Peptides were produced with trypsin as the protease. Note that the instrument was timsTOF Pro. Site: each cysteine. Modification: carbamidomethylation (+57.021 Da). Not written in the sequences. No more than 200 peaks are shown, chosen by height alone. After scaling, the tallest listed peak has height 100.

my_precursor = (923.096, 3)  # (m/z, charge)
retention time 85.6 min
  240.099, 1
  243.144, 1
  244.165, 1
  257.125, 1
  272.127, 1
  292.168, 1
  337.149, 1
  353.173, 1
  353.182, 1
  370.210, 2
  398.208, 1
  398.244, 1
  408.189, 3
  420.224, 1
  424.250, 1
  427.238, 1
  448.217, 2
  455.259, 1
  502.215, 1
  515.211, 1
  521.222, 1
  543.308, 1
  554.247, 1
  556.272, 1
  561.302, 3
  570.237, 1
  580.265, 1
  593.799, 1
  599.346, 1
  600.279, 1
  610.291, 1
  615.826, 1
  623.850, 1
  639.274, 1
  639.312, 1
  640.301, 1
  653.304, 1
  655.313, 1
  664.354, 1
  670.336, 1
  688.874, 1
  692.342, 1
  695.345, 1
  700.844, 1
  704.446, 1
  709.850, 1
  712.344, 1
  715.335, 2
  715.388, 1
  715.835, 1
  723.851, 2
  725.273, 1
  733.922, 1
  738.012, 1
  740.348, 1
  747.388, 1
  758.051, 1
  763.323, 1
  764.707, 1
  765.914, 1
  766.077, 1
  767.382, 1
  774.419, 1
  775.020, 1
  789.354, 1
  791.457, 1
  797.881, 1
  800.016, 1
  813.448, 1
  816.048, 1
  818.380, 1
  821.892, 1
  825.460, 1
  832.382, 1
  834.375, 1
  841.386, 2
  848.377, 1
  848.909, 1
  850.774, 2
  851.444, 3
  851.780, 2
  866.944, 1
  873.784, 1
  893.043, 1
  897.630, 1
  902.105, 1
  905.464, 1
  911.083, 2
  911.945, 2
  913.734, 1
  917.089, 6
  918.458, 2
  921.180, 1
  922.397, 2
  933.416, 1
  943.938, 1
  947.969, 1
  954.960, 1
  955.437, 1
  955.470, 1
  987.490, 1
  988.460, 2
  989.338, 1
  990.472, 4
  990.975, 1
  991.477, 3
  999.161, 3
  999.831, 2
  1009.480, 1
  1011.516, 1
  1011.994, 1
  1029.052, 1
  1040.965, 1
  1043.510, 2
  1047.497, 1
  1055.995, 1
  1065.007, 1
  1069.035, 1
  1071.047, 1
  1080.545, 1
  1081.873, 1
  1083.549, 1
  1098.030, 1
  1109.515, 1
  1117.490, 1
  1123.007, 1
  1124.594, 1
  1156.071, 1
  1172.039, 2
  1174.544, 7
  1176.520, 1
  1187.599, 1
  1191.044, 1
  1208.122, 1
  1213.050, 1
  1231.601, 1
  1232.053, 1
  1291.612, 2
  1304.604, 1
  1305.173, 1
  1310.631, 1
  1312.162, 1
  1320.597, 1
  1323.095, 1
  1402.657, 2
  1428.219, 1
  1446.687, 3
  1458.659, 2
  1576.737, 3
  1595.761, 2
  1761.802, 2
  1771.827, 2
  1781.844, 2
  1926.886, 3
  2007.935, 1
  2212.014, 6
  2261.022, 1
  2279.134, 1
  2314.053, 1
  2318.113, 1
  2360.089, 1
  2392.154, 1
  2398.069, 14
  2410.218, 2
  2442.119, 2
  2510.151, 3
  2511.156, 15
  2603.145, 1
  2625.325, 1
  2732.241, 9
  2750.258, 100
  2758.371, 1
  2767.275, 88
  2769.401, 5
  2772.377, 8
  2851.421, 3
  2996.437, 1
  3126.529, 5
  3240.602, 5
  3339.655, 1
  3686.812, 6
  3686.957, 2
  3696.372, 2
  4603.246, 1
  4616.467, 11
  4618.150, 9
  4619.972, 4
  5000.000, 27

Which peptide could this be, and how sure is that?
QQLGETMAHEIAHFWFGNYVTCK
ID confidence: very strong

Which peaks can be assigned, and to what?
2767.275 = p, 2511.156 = y21, 2398.069 = y20, 1174.544 = y9, 917.089 = p-H2O 3+, 2212.014 = y18, 990.472 = y16 2+, 1576.737 = b14-NH3, 1446.687 = b13, 1926.886 = b16, 408.189 = y3, 1771.827 = y14, 1291.612 = b12-H2O, 988.460 = y8, 1172.039 = b20-NH3 2+, 370.210 = b3, 715.335 = b13-NH3 2+, 841.386 = y7, 1761.802 = b15-H2O, 723.851 = b13 2+, 1458.659 = y11, 257.125 = b2, 670.336 = y5, 955.437 = b16-NH3 2+, 2261.022 = b19, 2360.089 = b20, 715.835 = b13-NH3 2+ iso1, 2603.145 = b22-H2O, 640.301 = b6-NH3, 240.099 = b2-NH3, 990.975 = y16 2+ iso1, 556.272 = b5, 1040.965 = b18-NH3 2+, 1304.604 = y10-NH3, 655.313 = b12 2+, 954.960 = y15 2+, 353.182 = b3-NH3, 427.238 = b4, 653.304 = y5-NH3, 821.892 = y13 2+, 554.247 = b10-H2O 2+, 639.312 = b6-H2O, 1191.044 = y20-NH3 2+, 955.470 = y15 2+ iso1, 1055.995 = y17 2+

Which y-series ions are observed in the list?
y3, y5, y7, y8, y9, y11, y13, y14, y15, y16, y17, y18, y20 and y21.

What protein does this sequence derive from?
Aminopeptidase (EDS130_LOCUS17988, A0A814LBF0, Adineta ricciae), residues 354 to 376 (not unique: other genes encoding it, 10).

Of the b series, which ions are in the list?
b2, b3, b4, b5, b12, b13, b16, b19 and b20.